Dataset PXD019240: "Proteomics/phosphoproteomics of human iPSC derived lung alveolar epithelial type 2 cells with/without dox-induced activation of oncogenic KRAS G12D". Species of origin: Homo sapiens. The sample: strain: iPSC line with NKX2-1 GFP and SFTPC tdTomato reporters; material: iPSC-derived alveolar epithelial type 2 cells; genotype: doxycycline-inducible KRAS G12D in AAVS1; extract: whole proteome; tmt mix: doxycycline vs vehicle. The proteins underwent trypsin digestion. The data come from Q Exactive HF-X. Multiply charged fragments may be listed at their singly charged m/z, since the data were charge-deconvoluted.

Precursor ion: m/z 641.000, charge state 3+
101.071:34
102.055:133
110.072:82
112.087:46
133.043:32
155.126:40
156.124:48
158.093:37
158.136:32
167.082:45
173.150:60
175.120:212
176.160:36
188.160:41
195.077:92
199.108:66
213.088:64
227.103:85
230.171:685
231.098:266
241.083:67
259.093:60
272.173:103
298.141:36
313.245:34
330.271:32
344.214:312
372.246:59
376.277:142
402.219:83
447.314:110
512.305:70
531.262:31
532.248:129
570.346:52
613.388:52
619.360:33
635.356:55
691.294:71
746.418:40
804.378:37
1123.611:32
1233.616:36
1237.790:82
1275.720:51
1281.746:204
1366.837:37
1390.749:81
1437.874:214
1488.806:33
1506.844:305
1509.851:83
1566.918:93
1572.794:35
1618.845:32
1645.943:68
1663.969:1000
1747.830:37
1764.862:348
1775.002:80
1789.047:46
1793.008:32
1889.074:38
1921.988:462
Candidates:
1) [+229.1629]-GDEC[+57.0215]ILK[+229.1629]DNNER, probability 90%
Molecular formula: C73[13C]8H135N21[15N]2O28S
Bond coverage: 6 of 11
From protein: Desmoplakin (DSP, P15924)
Species: Homo sapiens
Neutral mass: 1919.978 Da
Order taken from the database: G1-D2, L6-D8, N9-E11
Fragment annotation: 102.055 is immonium E; 112.087 is immonium R-NH3; 133.043 is immonium C(cam); 158.093 is y1-NH3; 175.120 is y1; 230.171 is cleaved tag; 402.219 is b2; 531.262 is b3; 532.248 is y4; 691.294 is b4; 804.378 is b5